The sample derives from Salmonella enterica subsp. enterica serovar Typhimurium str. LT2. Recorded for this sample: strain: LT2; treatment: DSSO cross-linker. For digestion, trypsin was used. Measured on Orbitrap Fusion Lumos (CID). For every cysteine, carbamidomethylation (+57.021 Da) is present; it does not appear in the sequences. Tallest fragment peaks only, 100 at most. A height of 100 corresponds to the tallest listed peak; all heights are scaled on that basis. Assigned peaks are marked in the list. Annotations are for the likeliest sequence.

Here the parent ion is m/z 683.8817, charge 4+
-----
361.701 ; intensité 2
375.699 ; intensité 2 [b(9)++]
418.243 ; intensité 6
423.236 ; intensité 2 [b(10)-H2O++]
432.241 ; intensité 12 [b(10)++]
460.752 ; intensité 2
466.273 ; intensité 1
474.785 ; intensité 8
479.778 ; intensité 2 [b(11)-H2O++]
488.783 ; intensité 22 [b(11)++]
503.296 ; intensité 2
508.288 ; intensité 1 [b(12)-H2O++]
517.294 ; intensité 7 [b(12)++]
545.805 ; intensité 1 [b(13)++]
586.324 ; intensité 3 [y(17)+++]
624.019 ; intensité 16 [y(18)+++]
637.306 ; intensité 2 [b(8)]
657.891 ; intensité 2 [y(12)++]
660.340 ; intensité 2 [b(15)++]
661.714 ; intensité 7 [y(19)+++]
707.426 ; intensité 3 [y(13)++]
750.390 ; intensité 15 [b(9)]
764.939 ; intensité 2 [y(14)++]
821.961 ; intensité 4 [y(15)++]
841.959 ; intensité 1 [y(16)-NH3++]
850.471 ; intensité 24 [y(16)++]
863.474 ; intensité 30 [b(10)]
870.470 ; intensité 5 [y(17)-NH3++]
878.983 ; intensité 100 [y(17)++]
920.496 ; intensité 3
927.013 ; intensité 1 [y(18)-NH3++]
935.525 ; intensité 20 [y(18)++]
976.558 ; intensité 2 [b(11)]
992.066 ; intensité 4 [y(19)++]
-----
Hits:
* GGAGHGSLIILGGNDVSDVKRGIEVALK: high
Mods: none; Formula: C118H202N36O38; Calculated monoisotopic mass: 2731.4981 Da; Explained intensity: 92%; Bond coverage: 9 of 27